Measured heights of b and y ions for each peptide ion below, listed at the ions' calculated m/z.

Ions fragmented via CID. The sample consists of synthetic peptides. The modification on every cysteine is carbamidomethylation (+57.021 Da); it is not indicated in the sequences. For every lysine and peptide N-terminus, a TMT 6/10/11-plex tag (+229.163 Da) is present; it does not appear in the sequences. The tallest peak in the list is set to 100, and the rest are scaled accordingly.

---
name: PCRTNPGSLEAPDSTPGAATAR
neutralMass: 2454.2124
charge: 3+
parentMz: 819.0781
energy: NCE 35
peaks:
  322.180: 2  # y_7++
  372.705: 1  # b_4++
  416.220: 2  # y_9++
  418.241: 2  # y_4
  429.726: 5  # b_5++
  473.733: 1  # y_10++
  478.253: 3  # b_6++
  487.254: 3  # b_2
  489.278: 1  # y_5
  506.763: 4  # b_7++
  522.259: 8  # y_11++
  546.299: 4  # y_6
  550.279: 16  # b_8++
  557.778: 5  # y_12++
  606.821: 17  # b_9++
  622.299: 1  # y_13++
  643.352: 41  # y_7
  671.343: 100  # b_10++
  678.841: 1  # y_14++
  706.861: 86  # b_11++
  722.357: 3  # y_15++
  744.402: 12  # b_4
  750.868: 3  # y_16++
  755.388: 13  # b_12++
  799.394: 17  # y_17++
  812.901: 16  # b_13++
  831.432: 47  # y_9
  856.417: 10  # y_18++
  858.445: 12  # b_5
  906.940: 23  # y_19++
  946.459: 10  # y_10
  955.498: 3  # b_6
  983.978: 6  # b_17++
  984.990: 6  # y_20++
  1012.520: 3  # b_7
  1019.497: 8  # b_18++
  1043.512: 89  # y_11
  1055.015: 4  # b_19++
  1065.006: 3  # y_21++
  1099.552: 5  # b_8
  1105.539: 8  # b_20++
  1114.549: 37  # y_12
  1141.058: 8  # b_21++
  1212.636: 5  # b_9
  1243.591: 10  # y_13
  1341.678: 10  # b_10
  1356.675: 3  # y_14
  1412.715: 13  # b_11
  1443.707: 2  # y_15
  1597.782: 2  # y_17

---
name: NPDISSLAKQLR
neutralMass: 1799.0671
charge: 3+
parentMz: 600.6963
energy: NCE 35
peaks:
  175.119: 2  # y_1
  288.203: 1  # y_2
  344.213: 17  # b_1
  387.263: 1  # y_4++
  416.262: 2  # y_3
  422.782: 3  # y_5++
  441.266: 1  # b_2
  522.840: 3  # y_7++
  556.293: 47  # b_3
  566.356: 5  # y_8++
  622.898: 100  # y_9++
  669.377: 4  # b_4
  680.411: 2  # y_10++
  692.914: 14  # b_9++
  728.938: 60  # y_11++
  756.409: 15  # b_5
  773.519: 2  # y_4
  813.485: 18  # b_11++
  843.441: 4  # b_6
  844.557: 4  # y_5
  956.525: 1  # b_7
  957.641: 2  # y_6
  1027.562: 1  # b_8
  1044.673: 2  # y_7
  1131.705: 1  # y_8

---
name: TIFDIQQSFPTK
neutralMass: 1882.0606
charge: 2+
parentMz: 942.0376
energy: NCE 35
peaks:
  331.218: 9  # b_1
  376.276: 14  # y_1
  444.302: 13  # b_2
  477.323: 3  # y_2
  574.376: 76  # y_3
  591.370: 10  # b_3
  706.397: 100  # b_4
  720.390: 1  # y_10++
  721.445: 25  # y_4
  808.477: 29  # y_5
  819.481: 27  # b_5
  947.540: 12  # b_6
  1064.594: 23  # y_7
  1075.599: 25  # b_7
  1162.631: 19  # b_8
  1177.678: 57  # y_8
  1292.705: 30  # y_9
  1309.699: 25  # b_9
  1439.773: 19  # y_10
  1507.799: 5  # b_11
  1552.857: 7  # y_11

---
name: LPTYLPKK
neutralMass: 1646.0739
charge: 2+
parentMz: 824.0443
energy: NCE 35
peaks:
  343.254: 35  # b_1
  376.276: 20  # y_1
  440.307: 1  # b_2
  472.339: 11  # y_4++
  541.355: 4  # b_3
  553.871: 4  # y_5++
  604.394: 2  # y_6++
  636.410: 5  # b_7++
  652.921: 100  # y_7++
  704.418: 24  # b_4
  733.534: 3  # y_2
  817.502: 2  # b_5
  830.586: 38  # y_3
  943.670: 16  # y_4
  1106.734: 6  # y_5
  1207.781: 2  # y_6
  1271.813: 4  # b_7
  1304.834: 91  # y_7